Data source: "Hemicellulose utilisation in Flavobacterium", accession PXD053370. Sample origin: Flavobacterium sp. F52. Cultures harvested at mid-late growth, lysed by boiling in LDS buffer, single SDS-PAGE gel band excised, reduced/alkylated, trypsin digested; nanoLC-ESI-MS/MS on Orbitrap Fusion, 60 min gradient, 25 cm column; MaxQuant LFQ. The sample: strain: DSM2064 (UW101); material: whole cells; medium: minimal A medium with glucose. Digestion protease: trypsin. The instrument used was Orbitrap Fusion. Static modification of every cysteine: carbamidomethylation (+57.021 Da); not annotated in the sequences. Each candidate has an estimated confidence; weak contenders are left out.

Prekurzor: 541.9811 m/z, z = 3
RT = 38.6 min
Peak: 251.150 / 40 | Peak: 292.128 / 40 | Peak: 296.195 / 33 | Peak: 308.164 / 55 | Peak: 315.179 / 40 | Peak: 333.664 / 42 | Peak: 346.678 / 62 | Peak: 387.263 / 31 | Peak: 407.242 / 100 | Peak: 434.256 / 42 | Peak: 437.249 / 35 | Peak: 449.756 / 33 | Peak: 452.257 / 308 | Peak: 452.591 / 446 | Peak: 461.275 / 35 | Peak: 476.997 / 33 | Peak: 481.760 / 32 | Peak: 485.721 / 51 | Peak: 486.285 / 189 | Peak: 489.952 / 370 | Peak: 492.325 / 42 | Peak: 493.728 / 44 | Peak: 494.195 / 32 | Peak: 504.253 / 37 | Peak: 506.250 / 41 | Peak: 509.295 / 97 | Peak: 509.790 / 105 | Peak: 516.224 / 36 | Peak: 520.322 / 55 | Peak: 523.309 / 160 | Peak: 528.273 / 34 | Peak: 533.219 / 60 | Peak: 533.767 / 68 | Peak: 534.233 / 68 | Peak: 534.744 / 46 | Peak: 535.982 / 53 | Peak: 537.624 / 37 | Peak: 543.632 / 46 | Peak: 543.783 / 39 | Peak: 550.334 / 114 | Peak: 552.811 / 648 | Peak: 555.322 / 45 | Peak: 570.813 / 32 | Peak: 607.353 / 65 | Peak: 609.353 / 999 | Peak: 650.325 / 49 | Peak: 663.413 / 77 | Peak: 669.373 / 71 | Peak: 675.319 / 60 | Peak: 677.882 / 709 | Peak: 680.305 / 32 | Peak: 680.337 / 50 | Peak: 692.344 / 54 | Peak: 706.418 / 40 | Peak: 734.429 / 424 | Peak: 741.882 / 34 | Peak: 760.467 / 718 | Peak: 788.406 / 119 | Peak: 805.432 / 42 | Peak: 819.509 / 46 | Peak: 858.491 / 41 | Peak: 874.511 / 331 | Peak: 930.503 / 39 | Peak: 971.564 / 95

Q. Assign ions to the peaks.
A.
| m/z | ion |
|---|---|
| 609.353 | y_10++ |
| 677.882 | y_11++ |
| 552.811 | y_9++ |
| 452.591 | y_11+++ M+1 |
| 734.429 | y_12++ |
| 489.952 | y_12+++ |
| 452.257 | y_11+++ |
| 788.406 | y_6-NH3 |
| 407.242 | b_4 |
| 509.295 | y_8++ |
| 669.373 | y_11-NH3++ |
| 607.353 | b_6 |
| 346.678 | y_5++ |
| 675.319 | y_5-NH3 |
| 520.322 | b_5 |
| 692.344 | y_5 |
| 535.982 | prec-H2O+++ |
| 819.509 | b_8 |
| 492.325 | a_5 |
| 805.432 | y_6 |
| 251.150 | internal LH |
| 706.418 | b_7 |
| 437.249 | internal HLSV |

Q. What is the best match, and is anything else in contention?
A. GVLHLSVLIETMRR - 0.99
Apparently also in the isolation window: LPNPLYVIR, charge 2, m/z 542.83; its peaks: y_4 550.334, y_5 663.413, y_6 760.467, y_7 874.511, y_8 971.564